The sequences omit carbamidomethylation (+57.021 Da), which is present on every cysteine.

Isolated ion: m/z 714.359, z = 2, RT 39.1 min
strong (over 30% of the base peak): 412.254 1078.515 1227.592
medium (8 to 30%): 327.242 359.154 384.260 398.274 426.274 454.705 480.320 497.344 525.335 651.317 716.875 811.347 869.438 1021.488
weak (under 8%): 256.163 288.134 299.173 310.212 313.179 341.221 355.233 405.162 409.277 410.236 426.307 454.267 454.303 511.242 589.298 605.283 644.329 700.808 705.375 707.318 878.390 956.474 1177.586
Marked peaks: y4 at 644.329, y7 +PGA at 869.438, y8 +S at 956.474, y11 +PSS at 1227.592, y11-H2O 2+ at 605.283, PSSS internal at 359.154
Top candidate: SLPSSSPGAPWWR
ID confidence: 90%
Not ruled out: n/a
Modifications: none
Formula: C66H94N18O18
Monoisotopic mass: 1426.6993 Da
Backbone bonds with an ion: 4 of 12
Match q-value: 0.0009
Protein's organism: Caulobacter vibrioides
Observed mass: 1426.703 Da

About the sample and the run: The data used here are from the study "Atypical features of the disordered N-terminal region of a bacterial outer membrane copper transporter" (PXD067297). Sample organism: Caulobacter vibrioides NA1000. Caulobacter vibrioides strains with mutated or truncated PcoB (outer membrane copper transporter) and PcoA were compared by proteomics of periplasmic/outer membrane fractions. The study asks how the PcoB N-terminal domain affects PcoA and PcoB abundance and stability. Sample details: strain: NA1000; medium: PYE. Digestion protease: trypsin. Instrument = timsTOF Pro.